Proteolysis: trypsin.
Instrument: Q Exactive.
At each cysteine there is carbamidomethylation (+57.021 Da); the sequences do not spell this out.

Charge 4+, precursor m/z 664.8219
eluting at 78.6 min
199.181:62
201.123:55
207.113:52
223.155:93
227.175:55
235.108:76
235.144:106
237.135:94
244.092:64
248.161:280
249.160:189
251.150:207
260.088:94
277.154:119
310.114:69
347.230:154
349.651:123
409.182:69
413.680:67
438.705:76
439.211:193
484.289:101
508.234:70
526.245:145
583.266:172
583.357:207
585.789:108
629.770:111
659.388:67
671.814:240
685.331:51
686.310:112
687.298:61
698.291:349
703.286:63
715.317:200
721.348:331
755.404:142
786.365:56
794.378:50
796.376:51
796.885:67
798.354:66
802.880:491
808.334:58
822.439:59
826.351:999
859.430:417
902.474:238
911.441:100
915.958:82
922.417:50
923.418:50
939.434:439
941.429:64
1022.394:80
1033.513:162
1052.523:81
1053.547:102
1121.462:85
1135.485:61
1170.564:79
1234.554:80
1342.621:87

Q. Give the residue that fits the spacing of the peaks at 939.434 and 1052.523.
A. The residue matching the gap of 113.089 is leucine or isoleucine (L/I), residue mass 113.084.

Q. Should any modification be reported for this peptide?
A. Nope.

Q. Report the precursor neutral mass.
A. 2655.258 Da. Working: subtract the proton mass 1.00728 from the m/z, then multiply by 4.

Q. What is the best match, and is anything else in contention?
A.
1) HLGMSGDQILYVGDHMFGDVHVTK - 0.99

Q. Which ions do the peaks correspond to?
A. 248.161 -> y2 | 347.230 -> y3 | 484.289 -> y4 | 583.357 -> y5 | 755.404 -> y7 | 902.474 -> y8 | 1033.513 -> y9 | 1170.564 -> y10 | 585.789 -> y10++ | 1342.621 -> y12 | 671.814 -> y12++ | 721.348 -> y13++ | 802.880 -> y14++ | 859.430 -> y15++ | 915.958 -> y16++ | 251.150 -> b2 | 439.211 -> b4 | 526.245 -> b5 | 583.266 -> b6 | 698.291 -> b7 | 349.651 -> b7++ | 826.351 -> b8 | 413.680 -> b8++ | 939.434 -> b9 | 1052.523 -> b10 | 508.234 -> b5-H2O | 808.334 -> b8-H2O | 922.417 -> b9-NH3 | 223.155 -> a2 | 798.354 -> a8 | 911.441 -> a9 | 199.181 -> int. IL-CO | 201.123 -> int. VT | 227.175 -> int. IL | 237.135 -> int. VH | 244.092 -> int. DQ | 249.160 -> int. LY-CO | 260.088 -> int. SGD | 277.154 -> int. LY | 310.114 -> int. GDH | 409.182 -> int. VGDH | 923.418 -> b9-NH3 isotope

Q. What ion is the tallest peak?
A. You are looking at b8 at m/z 826.351, which corresponds to the first 8 residues (HLGMSGDQ), charge 1+.

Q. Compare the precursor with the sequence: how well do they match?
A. The calculated m/z is 664.8216, so the error is +0.4 ppm.

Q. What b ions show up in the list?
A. b2, b4, b5, b6, b7, b8, b9 and b10.

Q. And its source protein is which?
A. HAD superfamily (Subfamily IG) hydrolase, 5'-nucleotidase (MXAN_7091, Q1CWL9), residues 299 to 322.